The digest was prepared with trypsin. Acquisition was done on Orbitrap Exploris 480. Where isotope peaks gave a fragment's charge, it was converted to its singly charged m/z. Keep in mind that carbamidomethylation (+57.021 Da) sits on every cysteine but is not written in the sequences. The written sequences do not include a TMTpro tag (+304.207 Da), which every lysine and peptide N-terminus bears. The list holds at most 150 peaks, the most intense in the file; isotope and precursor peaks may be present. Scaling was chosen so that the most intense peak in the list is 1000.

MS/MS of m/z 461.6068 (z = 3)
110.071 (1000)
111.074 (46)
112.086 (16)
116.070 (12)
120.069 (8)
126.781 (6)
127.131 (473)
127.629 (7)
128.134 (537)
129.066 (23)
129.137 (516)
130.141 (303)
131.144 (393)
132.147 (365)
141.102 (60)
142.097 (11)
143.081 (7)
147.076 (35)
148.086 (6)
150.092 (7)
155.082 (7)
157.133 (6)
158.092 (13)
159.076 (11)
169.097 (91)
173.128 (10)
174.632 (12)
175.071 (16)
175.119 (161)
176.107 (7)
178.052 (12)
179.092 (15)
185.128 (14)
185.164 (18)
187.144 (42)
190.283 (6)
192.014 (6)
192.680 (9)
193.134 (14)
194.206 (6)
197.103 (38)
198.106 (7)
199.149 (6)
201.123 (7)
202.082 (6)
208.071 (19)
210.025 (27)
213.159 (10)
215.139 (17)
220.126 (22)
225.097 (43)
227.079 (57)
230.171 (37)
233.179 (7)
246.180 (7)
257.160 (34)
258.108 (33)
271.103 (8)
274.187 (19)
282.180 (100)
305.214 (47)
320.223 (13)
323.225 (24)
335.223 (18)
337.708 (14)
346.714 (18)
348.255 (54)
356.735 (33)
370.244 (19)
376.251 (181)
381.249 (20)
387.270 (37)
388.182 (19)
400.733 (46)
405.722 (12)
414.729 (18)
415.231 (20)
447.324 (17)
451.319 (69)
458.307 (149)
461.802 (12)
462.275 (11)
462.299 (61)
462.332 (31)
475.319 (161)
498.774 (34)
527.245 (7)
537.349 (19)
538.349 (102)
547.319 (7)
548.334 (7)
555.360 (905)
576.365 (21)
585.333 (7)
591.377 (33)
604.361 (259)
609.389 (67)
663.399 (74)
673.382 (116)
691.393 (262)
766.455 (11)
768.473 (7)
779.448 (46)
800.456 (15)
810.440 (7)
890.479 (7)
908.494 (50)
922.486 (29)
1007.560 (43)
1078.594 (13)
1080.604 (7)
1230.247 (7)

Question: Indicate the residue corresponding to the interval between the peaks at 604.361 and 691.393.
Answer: The distance between the peaks is 87.032, which fits the residue mass of serine (S), 87.032.

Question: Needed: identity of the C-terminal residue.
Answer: Residue: arginine (R).

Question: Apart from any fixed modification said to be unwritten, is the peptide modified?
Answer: None.

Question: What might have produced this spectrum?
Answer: AVESHPALVR
Match probability: 99%
Other candidates: nothing close

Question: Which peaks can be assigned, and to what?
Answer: 110.071 is immonium H; 555.360 is y5; 128.134 is tag reporter; 129.137 is tag reporter; 127.131 is tag reporter; 131.144 is tag reporter; 132.147 is tag reporter; 130.141 is tag reporter; 691.393 is b4; 604.361 is b3; 376.251 is b1; 175.119 is y1; 475.319 is b2; 458.307 is y4; 673.382 is b4-H2O; 282.180 is internal-PAL; 169.097 is internal-PA; 663.399 is a4; 141.102 is internal-PA-CO; 348.255 is a1; 908.494 is y8; 305.214 is cleaved tag; 779.448 is y7; 111.074 is immonium H isotope; 225.097 is internal-SH; 1007.560 is y9; 197.103 is internal-SH-CO; 387.270 is y3; 257.160 is y2-NH3; 498.774 is b7++; 576.365 is a3; 381.249 is internal-PALV; 274.187 is y2; 370.244 is y3-NH3; 414.729 is b5++; 185.164 is internal-LV-CO; 346.714 is y6++; 447.324 is a2; 112.086 is immonium R-NH3; 185.128 is internal-AL; 158.092 is y1-NH3; 405.722 is b5-H2O++; 213.159 is internal-LV; 810.440 is b5-H2O; 890.479 is y8-H2O; 198.106 is internal-SH-CO isotope; 157.133 is internal-AL-CO